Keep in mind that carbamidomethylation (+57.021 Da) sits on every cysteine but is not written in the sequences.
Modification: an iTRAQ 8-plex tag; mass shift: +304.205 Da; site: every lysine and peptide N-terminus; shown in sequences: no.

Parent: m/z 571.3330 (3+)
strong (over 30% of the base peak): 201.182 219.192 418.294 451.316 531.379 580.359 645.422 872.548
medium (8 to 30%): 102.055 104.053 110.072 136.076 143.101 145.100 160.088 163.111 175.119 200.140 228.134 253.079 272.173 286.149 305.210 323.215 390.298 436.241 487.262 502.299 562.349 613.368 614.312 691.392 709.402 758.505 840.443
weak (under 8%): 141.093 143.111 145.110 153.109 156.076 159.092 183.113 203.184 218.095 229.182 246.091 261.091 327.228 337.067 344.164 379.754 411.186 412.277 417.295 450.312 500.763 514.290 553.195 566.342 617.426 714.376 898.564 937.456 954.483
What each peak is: {"102.055": "immonium E", "104.053": "immonium M", "200.140": "int(LN-CO)", "218.095": "int(NM-CO)", "228.134": "int(LN)", "246.091": "int(NM)", "261.091": "int(ME)", "305.210": "tag ion", "390.298": "a1", "418.294": "b1", "451.316": "y1", "531.379": "b2", "562.349": "y2-H2O", "580.359": "y2", "617.426": "a3", "645.422": "b3", "691.392": "y3-H2O", "709.402": "y3", "758.505": "b4", "840.443": "y4", "872.548": "b5", "937.456": "y5-NH3", "954.483": "y5"}
Proposed peptides:
* ILNINMEEK - 99%
Modifications: only the fixed ones
Formula: C61[13C]14H130N18[15N]2O22S
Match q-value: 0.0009
Source protein: Lethal(2) giant larvae protein-like protein (C7M84_014746, A0A3R7LXJ7)
Residues: 453-461
Termini: one end was not made by the enzyme

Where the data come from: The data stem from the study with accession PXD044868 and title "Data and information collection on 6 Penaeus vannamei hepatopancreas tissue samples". The sample under study is from Penaeus vannamei. The protein sample was treated with trypsin for digestion. MS used: Q Exactive HF.